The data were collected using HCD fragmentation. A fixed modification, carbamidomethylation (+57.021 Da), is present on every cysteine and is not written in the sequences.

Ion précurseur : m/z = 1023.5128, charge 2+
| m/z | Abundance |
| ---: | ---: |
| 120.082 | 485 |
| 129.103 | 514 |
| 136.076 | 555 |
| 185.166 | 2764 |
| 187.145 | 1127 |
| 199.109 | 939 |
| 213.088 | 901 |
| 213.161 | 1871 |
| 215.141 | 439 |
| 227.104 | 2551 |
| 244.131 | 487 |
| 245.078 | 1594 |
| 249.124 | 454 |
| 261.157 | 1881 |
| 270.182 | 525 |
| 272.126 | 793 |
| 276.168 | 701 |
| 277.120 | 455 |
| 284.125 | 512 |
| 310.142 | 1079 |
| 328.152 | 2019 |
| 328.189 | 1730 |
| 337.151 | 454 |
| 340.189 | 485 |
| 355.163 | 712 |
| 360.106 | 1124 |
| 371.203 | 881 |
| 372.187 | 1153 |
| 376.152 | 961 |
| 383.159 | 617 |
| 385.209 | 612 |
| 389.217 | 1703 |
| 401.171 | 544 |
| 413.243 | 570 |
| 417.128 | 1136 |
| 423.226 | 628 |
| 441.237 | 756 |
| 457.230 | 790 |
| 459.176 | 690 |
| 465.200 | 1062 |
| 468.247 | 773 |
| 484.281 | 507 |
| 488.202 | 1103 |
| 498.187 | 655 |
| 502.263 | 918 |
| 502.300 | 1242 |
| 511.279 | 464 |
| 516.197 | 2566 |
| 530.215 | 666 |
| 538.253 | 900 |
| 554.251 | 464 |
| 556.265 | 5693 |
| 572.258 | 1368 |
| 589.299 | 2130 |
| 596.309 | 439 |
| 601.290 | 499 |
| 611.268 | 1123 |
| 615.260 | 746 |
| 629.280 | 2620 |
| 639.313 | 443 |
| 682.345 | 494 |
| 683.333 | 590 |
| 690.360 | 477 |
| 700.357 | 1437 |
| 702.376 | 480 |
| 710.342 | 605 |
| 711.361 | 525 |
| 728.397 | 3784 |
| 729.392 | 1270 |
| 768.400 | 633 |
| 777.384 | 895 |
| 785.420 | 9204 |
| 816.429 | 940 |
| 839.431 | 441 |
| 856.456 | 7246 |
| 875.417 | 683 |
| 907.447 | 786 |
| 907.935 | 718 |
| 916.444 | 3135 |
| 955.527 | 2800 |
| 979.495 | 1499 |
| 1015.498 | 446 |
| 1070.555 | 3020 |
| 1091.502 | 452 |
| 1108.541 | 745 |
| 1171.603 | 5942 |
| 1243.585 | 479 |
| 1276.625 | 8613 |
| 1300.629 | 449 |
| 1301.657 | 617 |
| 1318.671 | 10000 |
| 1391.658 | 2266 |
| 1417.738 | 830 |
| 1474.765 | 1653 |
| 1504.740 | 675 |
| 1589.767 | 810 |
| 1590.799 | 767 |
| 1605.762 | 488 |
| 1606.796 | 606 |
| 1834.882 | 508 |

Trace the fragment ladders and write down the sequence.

The precursor has m/z 1023.5128 and charge 2+, which gives a neutral mass of 2045.011 Da.

In the y series, reading runs from the C-terminus and begins at water plus a proton (19.018):
y2 261.157: +242.139 = maybe E + L/I, or K + N; order not shown
y3 389.217: +128.060 = Q
y4 502.300: +113.083 = L/I
y6 728.397: +226.097 = maybe E + P; order not shown
y7 785.420: +57.023 = G
y8 856.456: +71.036 = A
y9 955.527: +99.071 = V
y10 1070.555: +115.028 = D
y11 1171.603: +101.048 = T
y12 1318.671: +147.068 = F
y13 1417.738: +99.067 = V
y14 1474.765: +57.027 = G
Mass difference, last y ion to MH+: 571.25 = a gap (residues unknown)

Reading the b ions from the N-terminus, with a proton (1.007) as the start:
b2 213.161: +212.154 = maybe L/I + V; order not shown
b3 328.189: +115.028 = D
b4 457.230: +129.041 = E
b5 572.258: +115.028 = D
b6 629.280: +57.022 = G
b8 875.417: +246.137 = maybe F + V; order not shown
b10 1091.502: +216.085 = maybe D + T, or E + S; order not shown

From these steps alone: <gap 212.154>DEDGVFTDVAG<gap 226.097>LQ<gap 242.139>. Any L could be I.

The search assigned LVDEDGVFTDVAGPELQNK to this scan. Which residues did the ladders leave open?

212.154: LV, 212.152 by calculation
226.097: PE, 226.095 by calculation
242.139: NK, 242.138 by calculation
Whole peptide: calculated 2044.995 Da, measured 2045.011.

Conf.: secure, 99%
Fragment assignments: {"imm(F)": 120.082, "y1-18": 129.103, "a2": 185.166, "internal-PE-28": 199.109, "b2": 213.161, "internal-PE": 227.104, "y2-17": 244.131, "internal-DE": 245.078, "internal-FT": 249.124, "y2": 261.157, "internal-DGV": 272.126, "internal-GPE": 284.125, "b3": 328.189, "internal-PEL": 340.189, "internal-AGPE": 355.163, "internal-DED": 360.106, "y3-18": 371.203, "y3-17": 372.187, "y3": 389.217, "internal-EDGV": 401.171, "internal-DEDG": 417.128, "b4": 457.230, "internal-VDED": 459.176, "internal-PELQ": 468.247, "y4": 502.300, "b5-18": 554.251, "b5": 572.258, "a6": 601.290, "b6-18": 611.268, "b6": 629.280, "b7-18": 710.342, "y6": 728.397, "y7-17": 768.400, "y7": 785.420, "y8-17": 839.431, "y8": 856.456, "b8": 875.417, "y9": 955.527, "y10": 1070.555, "b10": 1091.502, "y11": 1171.603, "b12-18": 1243.585, "y12": 1318.671, "y13": 1417.738, "y14": 1474.765}